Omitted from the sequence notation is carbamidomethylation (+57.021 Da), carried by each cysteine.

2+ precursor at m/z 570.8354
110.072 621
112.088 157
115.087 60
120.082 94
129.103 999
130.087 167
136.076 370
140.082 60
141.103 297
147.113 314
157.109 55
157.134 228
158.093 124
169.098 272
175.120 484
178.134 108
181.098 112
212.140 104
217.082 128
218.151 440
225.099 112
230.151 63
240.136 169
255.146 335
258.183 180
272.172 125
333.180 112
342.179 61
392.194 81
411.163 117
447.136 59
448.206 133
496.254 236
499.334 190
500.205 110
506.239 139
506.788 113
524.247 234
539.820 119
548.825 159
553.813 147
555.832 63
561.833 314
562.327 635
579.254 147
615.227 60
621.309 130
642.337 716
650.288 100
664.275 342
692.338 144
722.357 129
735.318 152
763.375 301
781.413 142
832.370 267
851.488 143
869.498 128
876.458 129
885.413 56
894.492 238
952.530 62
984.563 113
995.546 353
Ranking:
  KTIRPWSPR - 0.99
Modifications: none; Precursor mass error: -0.1 ppm; Explained intensity: 34%; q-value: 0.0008; Protein match: 60S ribosomal protein L6 (NCU02707, Q7SH22); Position in protein: 43-51
Explained peaks: 175.120 y1+ +R; 272.172 y2+ +P; 642.337 y5+ +PWS; 506.788 y8++ +TIR; 230.151 b2+ +KT; 499.334 b4+ +IR; 869.498 b7+ +PWS; 157.109 y1-H2O+; 158.093 y1-NH3+; 255.146 y2-NH3+; 342.179 y3-NH3+; 781.413 y6-NH3+; 894.492 y7-NH3+; 995.546 y8-NH3+; 212.140 b2-H2O+; 851.488 b7-H2O+; 561.833 precursor-H2O++; 562.327 precursor-NH3++; 112.088 immonium R-NH3

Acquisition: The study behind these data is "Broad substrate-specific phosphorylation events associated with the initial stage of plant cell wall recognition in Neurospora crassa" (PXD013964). Organism of origin: Neurospora crassa. Sample details: strain: FGSC 2489; genotype: wild type; medium: Vogel's salts, pre-grown on 2% sucrose; treatment: cellobiose; dose: 0.5%; time: 2 minute. Peptides were generated by digestion with trypsin. Data were collected on Q Exactive.